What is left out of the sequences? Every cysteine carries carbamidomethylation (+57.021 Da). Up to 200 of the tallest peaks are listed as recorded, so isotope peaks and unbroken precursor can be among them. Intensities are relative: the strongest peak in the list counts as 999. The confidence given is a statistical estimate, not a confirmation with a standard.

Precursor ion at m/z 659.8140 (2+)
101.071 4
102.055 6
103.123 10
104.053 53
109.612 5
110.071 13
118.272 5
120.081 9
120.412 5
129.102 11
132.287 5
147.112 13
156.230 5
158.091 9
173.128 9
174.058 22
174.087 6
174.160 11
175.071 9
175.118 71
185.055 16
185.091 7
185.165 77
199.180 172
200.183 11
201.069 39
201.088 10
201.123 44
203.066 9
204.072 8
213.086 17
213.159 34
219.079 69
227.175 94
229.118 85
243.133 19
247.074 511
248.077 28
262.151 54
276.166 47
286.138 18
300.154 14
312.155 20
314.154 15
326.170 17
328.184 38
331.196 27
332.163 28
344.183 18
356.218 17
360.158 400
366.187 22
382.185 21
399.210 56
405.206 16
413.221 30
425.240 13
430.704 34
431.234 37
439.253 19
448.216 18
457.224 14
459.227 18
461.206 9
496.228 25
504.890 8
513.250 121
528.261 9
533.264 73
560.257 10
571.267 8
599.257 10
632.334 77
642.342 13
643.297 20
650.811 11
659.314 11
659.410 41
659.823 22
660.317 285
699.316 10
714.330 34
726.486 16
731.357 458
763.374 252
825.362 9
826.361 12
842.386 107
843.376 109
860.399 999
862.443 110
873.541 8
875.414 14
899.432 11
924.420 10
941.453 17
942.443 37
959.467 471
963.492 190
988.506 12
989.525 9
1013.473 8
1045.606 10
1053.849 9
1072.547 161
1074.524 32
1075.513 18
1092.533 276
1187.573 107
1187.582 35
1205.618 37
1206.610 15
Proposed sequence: MDLVEAFNHSR [very strong]
PTMs: none
Elemental formula: C56H87N17O18S
Mass error: -0.1 ppm
Cleavages seen: 9 of 10
Precursor neutral mass: 1317.613 Da
Residues the ladder does not order: A6-F7
Peak assignments:
175.118  y1
262.151  y2
399.210  y3
513.250  y4
731.357  y6
860.399  y7
430.704  y7^2+
959.467  y8
1072.547  y9
1187.582  y10
247.074  b2
360.158  b3
459.227  b4
158.091  y1-NH3
382.185  y3-NH3
496.228  y4-NH3
643.297  y5-NH3
714.330  y6-NH3
842.386  y7-H2O
843.376  y7-NH3
941.453  y8-H2O
942.443  y8-NH3
528.261  y9-NH3^2+
219.079  a2
332.163  a3
431.234  a4
650.811  p-H2O^2+
185.165  internal LV-CO
201.088  internal EA
201.123  internal DL-CO
213.159  internal LV
229.118  internal DL
300.154  internal VEA
328.184  internal DLV
102.055  Imm-E
104.053  Imm-M
110.071  Imm-H
120.081  Imm-F
248.077  b2 13C

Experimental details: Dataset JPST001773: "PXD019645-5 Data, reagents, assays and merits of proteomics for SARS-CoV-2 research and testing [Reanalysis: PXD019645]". Digestion enzyme: trypsin. The measurements were made on Orbitrap Fusion Lumos.